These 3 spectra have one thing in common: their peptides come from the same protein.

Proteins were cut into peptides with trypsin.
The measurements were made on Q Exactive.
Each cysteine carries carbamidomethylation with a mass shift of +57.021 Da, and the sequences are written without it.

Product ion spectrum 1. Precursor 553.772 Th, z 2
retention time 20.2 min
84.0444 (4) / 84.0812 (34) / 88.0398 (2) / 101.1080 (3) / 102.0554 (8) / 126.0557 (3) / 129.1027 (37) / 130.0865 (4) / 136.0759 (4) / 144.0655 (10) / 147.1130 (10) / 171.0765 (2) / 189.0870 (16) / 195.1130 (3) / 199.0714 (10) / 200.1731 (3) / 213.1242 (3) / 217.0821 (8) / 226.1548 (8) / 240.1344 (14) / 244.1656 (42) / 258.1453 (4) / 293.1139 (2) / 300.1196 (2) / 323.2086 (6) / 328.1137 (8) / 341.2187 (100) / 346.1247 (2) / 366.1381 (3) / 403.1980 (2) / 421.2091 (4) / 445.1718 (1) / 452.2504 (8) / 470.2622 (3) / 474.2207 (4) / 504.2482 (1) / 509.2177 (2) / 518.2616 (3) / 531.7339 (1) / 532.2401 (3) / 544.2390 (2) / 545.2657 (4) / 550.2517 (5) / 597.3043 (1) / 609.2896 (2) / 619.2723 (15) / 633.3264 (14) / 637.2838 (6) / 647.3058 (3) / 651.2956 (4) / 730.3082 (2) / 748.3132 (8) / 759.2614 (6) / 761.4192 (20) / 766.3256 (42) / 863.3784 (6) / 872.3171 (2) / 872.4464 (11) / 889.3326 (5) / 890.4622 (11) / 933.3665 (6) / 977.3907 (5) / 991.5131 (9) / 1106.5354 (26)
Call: DTEKYEPPK [high]
Explained peaks: 84.04: immonium E-H2O, 84.08: immonium K-NH3, 88.04: a1+, 101.11: immonium K, 102.06: immonium E, 129.10: y1-H2O+, 130.09: y1-NH3+, 136.08: immonium Y, 147.11: y1+, 189.09: a2+, 195.11: int PP, 199.07: b2-H2O+, 217.08: b2+, 226.15: y2-H2O+, 240.13: int EK-H2O, 244.17: y2+, 258.15: int EK, 293.11: int YE, 323.21: y3-H2O+, 328.11: b3-H2O+, 341.22: y3+, 346.12: b3+, 403.20: int EKY-H2O, 421.21: int EKY, 452.25: y4-H2O+, 470.26: y4+, 474.22: b4+, 518.26: int KYEP, 550.25: int EKYE, 609.29: a5+, 619.27: b5-H2O+, 633.33: y5+, 637.28: b5+, 748.31: b6-H2O+, 761.42: y6+, 766.33: b6+, 863.38: b7+, 872.45: y7-H2O+, 890.46: y7+, 991.51: y8+, 1106.54: parent+

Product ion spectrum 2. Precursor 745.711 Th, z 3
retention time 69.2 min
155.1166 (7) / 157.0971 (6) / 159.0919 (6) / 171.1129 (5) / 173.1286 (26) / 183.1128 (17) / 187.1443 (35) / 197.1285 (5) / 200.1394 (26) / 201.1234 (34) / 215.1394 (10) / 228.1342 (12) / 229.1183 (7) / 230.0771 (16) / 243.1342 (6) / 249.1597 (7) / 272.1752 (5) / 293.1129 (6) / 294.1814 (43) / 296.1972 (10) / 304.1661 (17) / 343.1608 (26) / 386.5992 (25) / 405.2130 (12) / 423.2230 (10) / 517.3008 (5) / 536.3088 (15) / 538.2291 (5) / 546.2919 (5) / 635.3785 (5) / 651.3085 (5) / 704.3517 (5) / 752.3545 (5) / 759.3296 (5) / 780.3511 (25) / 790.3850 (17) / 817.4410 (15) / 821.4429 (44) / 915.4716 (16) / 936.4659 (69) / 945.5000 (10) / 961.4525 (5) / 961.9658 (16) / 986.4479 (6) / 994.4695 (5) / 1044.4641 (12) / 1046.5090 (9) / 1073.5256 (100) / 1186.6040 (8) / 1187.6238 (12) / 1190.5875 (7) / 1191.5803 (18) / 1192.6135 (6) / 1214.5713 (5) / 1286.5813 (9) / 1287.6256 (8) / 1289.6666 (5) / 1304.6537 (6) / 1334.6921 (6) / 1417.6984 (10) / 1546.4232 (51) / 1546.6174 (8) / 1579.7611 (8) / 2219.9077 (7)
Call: VTLDNLYETIHDGEVLEFK [high]
Explained peaks: 173.13: a2+, 183.11: b2-H2O+, 187.14: int TL-CO, 197.13: int TL-H2O, 200.14: int NL-CO, 201.12: b2+, 215.14: int TL, 228.13: int NL, 229.12: int LD, 230.08: int DN, 243.13: int LE, 293.11: int YE, 294.18: y2+, 296.20: b3-H2O+, 343.16: int LDN, 405.21: y3-H2O+, 423.22: y3+, 536.31: y4+, 635.38: y5+, 790.39: y13++, 821.44: y7+, 936.47: y8+, 1073.53: y9+, 1186.60: y10+, 1579.76: y13+

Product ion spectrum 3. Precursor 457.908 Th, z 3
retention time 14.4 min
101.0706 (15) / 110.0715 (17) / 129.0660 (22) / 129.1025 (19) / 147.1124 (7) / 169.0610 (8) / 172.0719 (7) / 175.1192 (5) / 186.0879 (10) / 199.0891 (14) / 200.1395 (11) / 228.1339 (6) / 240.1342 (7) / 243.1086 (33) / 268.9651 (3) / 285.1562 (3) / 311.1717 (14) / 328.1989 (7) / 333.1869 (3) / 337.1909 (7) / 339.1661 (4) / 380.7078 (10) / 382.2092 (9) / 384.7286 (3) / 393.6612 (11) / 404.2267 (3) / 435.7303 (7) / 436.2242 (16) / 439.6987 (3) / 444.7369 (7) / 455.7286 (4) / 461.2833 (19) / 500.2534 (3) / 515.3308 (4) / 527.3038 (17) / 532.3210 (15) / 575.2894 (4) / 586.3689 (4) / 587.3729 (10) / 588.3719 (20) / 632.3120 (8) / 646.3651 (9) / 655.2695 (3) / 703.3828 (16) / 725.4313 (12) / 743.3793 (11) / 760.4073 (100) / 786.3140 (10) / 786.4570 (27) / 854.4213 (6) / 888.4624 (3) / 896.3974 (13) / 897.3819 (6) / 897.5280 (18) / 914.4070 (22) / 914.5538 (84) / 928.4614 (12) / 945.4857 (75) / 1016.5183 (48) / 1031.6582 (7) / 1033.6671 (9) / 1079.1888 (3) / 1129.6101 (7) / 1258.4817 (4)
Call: AGNLAGQGGNAGTRK [high]
Explained peaks: 101.07: a2+, 129.07: b2+, 129.10: y1-H2O+, 147.11: y1+, 172.07: int GN, 186.09: int GQ, 200.14: int NL-CO, 228.13: int NL, 243.11: b3+, 285.16: int GNL, 339.17: b4-NH3+, 380.71: y8++, 435.73: y9-H2O++, 436.22: y9-NH3++, 444.74: y9++, 461.28: y4+, 500.25: y11-NH3++, 532.32: y5+, 646.37: y6+, 703.38: y7+, 743.38: y8-NH3+, 760.41: y8+, 888.46: y9+, 928.46: y10-NH3+, 945.49: y10+, 1016.52: y11+, 1129.61: y12+

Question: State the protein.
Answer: Translation initiation factor IF-2 (infB, A0AAE6IRQ9, Treponema phagedenis).

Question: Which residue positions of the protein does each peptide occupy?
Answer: AGNLAGQGGNAGTRK (160-174), VTLDNLYETIHDGEVLEFK (663-681), DTEKYEPPK (883-891).

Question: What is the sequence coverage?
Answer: Sequence coverage is 5% (43 of 896 residues).